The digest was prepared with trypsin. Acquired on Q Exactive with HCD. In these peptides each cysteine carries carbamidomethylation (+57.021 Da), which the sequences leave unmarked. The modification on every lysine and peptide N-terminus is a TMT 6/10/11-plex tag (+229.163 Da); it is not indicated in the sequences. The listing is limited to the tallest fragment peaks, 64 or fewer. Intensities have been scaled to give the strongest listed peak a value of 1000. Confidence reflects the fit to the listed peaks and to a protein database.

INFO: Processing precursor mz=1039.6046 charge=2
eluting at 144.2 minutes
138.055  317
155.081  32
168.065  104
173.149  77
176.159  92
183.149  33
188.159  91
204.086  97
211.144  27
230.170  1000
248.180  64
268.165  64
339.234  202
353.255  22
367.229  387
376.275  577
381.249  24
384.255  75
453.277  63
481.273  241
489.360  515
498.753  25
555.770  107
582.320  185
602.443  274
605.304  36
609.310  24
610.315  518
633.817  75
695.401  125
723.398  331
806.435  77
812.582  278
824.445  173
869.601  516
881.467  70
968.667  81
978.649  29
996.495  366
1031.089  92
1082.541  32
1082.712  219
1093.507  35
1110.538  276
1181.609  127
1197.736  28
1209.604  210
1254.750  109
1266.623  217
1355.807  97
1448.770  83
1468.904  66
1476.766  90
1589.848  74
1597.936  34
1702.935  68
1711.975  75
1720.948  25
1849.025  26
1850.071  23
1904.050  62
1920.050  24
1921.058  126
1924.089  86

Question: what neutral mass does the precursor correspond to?
Multiplying (m/z − 1.00728) by 2 gives a neutral mass of 2077.195 Da.

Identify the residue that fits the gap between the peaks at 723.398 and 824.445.
Peak-to-peak difference 101.047; matches threonine (T), residue mass 101.048.

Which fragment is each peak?
y1 (376.275), y2 (489.360), y3 (602.443), y5 (812.582), y6 (869.601), y7 (968.667), y8 (1082.712), y9 (1197.736), y10 (1254.750), y11 (1355.807), y12 (1468.904), y13 (1597.936), y14 (1711.975), b1 (367.229), b2 (481.273), b3 (610.315), b4 (723.398), b5 (824.445), b6 (881.467), b7 (996.495), b7++ (498.753), b8 (1110.538), b8++ (555.770), b9 (1209.604), b9++ (605.304), b10 (1266.623), b10++ (633.817), b12 (1476.766), b13 (1589.848), b14 (1702.935), b5-H2O (806.435), b8-NH3 (1093.507), a1 (339.234), a2 (453.277), a3 (582.320), a4 (695.401), a8 (1082.541), a9 (1181.609), a12 (1448.770), prec-NH3++ (1031.089), internal GP (155.081), internal PL-CO (183.149), internal PL (211.144), internal GPL (268.165), internal GPLI (381.249), whole tag (230.170)

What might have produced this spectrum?
HNELTGDNVGPLILK (99%)

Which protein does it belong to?
CDGSH iron-sulfur domain-containing protein 2 (CISD2, Q8N5K1), residues 117 to 131.